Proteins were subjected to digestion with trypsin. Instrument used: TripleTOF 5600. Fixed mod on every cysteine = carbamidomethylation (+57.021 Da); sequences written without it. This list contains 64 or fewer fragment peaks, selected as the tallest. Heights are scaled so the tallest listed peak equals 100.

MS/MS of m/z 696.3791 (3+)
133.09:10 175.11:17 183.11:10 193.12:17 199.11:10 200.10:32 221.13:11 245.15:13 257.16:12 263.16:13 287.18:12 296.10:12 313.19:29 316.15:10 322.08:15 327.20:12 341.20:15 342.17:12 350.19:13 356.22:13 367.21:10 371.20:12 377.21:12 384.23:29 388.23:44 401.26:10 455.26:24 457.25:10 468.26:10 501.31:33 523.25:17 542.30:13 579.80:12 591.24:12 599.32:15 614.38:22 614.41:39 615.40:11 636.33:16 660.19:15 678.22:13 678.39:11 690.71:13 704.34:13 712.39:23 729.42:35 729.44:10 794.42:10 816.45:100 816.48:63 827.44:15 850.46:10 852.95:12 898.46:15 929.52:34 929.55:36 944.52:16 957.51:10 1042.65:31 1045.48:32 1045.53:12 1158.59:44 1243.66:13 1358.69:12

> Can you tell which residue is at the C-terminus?
Arginine (R).

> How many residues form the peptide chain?
Residues: 20.

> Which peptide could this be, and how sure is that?
AQIAASGLDAM[Oxidation]LISDLINVR
Reliability: 0.99
Lower-ranked matches: none

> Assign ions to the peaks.
388.23 is y3, 501.31 is y4, 614.41 is y5, 729.42 is y6, 816.45 is y7, 929.55 is y8, 944.52 is y18(2+), 200.10 is b2, 313.19 is b3, 384.23 is b4, 455.26 is b5, 542.30 is b6, 599.32 is b7, 712.39 is b8, 827.44 is b9, 898.46 is b10, 1045.48 is b11, 1158.59 is b12, 1358.69 is b14, 257.16 is y2-NH3, 371.20 is y3-NH3, 1243.66 is y11-NH3, 690.71 is precursor-NH3(3+), 327.20 is INV internal